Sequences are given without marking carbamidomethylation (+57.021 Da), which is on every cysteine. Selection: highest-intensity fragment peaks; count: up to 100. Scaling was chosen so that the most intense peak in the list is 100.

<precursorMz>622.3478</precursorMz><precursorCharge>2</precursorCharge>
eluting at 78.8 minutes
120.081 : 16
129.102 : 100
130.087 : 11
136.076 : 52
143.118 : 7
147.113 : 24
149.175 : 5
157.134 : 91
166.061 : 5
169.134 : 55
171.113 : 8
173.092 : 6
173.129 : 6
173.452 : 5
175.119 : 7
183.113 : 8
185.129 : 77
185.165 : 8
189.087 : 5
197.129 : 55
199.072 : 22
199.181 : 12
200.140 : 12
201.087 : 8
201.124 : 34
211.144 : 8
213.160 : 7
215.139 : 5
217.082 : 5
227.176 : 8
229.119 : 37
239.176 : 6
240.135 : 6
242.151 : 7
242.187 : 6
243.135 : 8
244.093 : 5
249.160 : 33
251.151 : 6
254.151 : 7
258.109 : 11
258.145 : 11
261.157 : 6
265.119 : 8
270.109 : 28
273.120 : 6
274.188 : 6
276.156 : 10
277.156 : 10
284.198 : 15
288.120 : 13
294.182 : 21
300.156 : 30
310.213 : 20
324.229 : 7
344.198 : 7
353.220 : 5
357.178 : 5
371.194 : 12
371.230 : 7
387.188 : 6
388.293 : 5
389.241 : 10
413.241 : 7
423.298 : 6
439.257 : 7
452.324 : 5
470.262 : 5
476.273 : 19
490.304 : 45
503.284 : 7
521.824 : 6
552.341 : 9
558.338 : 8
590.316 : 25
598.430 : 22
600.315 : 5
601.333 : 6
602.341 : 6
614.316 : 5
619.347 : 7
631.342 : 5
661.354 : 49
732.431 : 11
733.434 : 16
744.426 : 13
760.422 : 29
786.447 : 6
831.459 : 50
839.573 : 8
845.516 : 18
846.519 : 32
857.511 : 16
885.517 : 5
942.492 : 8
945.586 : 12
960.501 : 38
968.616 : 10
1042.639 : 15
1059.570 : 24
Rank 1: AIVEAVANSLEK
Assignment confidence: 0.99
Molecular formula: C54H94N14O19
Monoisotopic mass: 1242.6820 Da
Backbone bonds with an ion: 10 of 11
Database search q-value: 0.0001
Measured neutral mass: 1242.681 Da
Order not fixed by the main ion series: A1-I2
What each peak is: {"y(1)": 147.113, "y(2)": 276.156, "y(3)": 389.241, "y(4)": 476.273, "y(5)": 590.316, "y(6)": 661.354, "y(7)": 760.422, "y(8)": 831.459, "y(9)": 960.501, "y(10)": 1059.570, "b(2)": 185.129, "b(3)": 284.198, "b(4)": 413.241, "y(1)-H2O": 129.102, "y(1)-NH3": 130.087, "y(2)-H2O": 258.145, "y(3)-H2O": 371.230, "y(9)-H2O": 942.492, "a(2)": 157.134, "AVA internal": 242.151, "ANS internal": 273.120, "VEA internal": 300.156, "EAVA internal": 371.194}
Probable second peptide in the scan: YLEGAIPILKK [z=2] - b(2) 277.156, y(3) 388.293, y(5) 598.430, y(8) 839.573, y(9) 968.616

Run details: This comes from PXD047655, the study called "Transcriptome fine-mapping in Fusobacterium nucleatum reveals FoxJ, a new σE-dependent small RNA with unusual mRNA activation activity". Source species: Fusobacterium nucleatum subsp. nucleatum ATCC 23726. Experimental condition: strain: ATCC 23726; material: cells; genome: NZ_CP028109.1. Digestion: trypsin. Instrument: Orbitrap Fusion, HCD.